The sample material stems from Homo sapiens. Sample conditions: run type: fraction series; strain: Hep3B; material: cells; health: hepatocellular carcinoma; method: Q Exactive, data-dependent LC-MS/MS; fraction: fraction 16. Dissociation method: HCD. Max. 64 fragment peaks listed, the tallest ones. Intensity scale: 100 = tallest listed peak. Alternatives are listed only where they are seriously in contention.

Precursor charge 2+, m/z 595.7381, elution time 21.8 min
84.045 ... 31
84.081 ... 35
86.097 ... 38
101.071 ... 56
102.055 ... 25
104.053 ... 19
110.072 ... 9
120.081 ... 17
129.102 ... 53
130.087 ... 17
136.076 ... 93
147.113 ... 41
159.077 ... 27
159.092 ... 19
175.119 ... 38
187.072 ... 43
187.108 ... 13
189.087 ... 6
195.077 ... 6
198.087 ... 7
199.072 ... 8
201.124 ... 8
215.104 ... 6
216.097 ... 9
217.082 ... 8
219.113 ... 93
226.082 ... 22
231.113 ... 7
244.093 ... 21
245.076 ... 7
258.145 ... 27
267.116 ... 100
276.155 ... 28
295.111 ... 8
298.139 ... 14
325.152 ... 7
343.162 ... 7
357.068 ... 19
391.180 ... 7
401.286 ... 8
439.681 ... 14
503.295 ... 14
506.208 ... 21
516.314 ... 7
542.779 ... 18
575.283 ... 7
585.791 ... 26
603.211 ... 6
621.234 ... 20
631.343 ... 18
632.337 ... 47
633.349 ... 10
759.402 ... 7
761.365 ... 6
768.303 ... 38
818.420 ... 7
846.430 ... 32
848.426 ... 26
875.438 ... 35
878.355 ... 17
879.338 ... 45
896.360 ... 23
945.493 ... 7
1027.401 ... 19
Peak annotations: 147.113 = y(1), 276.155 = y(2), 391.180 = y(3), 506.208 = y(4), 621.234 = y(5), 768.303 = y(6), 896.360 = y(7), 1027.401 = y(8), 295.111 = b(2), 129.102 = y(1)-H2O, 130.087 = y(1)-NH3, 258.145 = y(2)-H2O, 878.355 = y(7)-H2O, 879.338 = y(7)-NH3, 439.681 = y(7)-H2O^2, 267.116 = a(2), 84.045 = immonium E-H2O, 84.081 = immonium K-NH3, 101.071 = immonium Q, 102.055 = immonium E, 104.053 = immonium M, 120.081 = immonium F, 136.076 = immonium Y
Ranking:
1) YMQFDDDEK (very strong, 99%)
Elemental formula: C51H71N11O20S | Monoisotopic mass: 1189.4598 Da | Error: +1.6 ppm | Cleavages seen: 8 of 8 | Taxon: Homo sapiens
Further peaks fit a co-eluting peptide: QDVSQDDLIR/2 at m/z 594.80, with 175.119 = y(1), 244.093 = b(2), 343.162 = b(3), 401.286 = y(3), 516.314 = y(4), 631.343 = y(5), 759.402 = y(6), 846.430 = y(7), 945.493 = y(8)